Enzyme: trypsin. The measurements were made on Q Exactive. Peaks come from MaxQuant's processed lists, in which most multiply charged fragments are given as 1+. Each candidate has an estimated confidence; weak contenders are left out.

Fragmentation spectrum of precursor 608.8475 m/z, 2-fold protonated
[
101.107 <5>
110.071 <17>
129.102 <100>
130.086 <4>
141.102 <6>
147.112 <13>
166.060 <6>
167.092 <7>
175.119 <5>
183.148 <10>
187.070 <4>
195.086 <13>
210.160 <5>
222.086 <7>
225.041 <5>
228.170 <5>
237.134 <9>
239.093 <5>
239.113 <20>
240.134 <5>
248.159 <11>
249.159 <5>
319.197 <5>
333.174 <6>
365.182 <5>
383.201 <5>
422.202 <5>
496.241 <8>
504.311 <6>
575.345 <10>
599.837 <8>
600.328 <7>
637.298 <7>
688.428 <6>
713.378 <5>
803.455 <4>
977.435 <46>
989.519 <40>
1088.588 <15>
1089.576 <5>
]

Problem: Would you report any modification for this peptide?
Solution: Yes. Mods: carbamidomethylation on K8.

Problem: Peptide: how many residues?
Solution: It contains 11 residues.

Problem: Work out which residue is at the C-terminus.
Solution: Lysine [K].

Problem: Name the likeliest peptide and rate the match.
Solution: KVGEDIAK(cam)ATK
P(correct): 90%
Alternatives: none

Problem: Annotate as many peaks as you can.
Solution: 129.102: y1-H2O+, 989.519: y9+, 1088.588: y10+, 147.112: y1+, 248.159: y2+, 575.345: y5+, 599.837: precursor-H2O++, 600.328: precursor-NH3++, 688.428: y6+, 504.311: y4+, 210.160: b2-H2O+, 319.197: y3+, 228.170: b2+, 101.107: a1+, 713.378: b7+, 803.455: y7+, 130.086: y1-NH3+